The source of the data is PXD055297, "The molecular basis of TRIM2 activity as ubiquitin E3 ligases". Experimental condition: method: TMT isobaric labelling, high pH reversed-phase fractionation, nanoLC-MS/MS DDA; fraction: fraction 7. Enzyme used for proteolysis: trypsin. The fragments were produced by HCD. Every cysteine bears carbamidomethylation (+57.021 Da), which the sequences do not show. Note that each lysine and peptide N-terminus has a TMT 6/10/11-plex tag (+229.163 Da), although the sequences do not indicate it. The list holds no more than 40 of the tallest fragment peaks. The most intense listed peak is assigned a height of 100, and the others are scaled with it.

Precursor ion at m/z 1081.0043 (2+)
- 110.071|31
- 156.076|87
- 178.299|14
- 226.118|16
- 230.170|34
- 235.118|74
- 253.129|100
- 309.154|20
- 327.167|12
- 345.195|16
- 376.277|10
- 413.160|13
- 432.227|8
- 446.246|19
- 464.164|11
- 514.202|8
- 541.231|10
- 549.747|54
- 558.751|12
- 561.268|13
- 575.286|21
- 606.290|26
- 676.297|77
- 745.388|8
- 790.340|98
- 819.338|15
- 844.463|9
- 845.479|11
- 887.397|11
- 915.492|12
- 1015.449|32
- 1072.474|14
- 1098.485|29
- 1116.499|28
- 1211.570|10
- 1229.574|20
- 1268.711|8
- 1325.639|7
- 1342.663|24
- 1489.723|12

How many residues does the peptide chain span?
It contains 17 residues.

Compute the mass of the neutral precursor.
2159.994 Da [(m/z − 1.00728) × 2].

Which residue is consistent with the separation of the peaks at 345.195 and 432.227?
A residue mass of 87.032, that of serine (S), matches the observed gap of 87.032.

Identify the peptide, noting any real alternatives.
- DSEDNPQTLLFSATCPH | 99%

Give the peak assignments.
253.13	y2
790.34	b5
156.08	y1
676.30	b4
235.12	y2-H2O
230.17	intact tag
1015.45	b7
110.07	immonium H
1098.49	b8-H2O
1116.50	b8
1342.66	b10
1229.57	b9
309.15	int PQT-H2O
226.12	int PQ
345.20	b1
819.34	y7
1072.47	parent-NH3++
561.27	b3
413.16	y3
1489.72	b11
327.17	int PQT
887.40	b6
1211.57	b9-H2O
432.23	b2
514.20	y4
1325.64	b10-NH3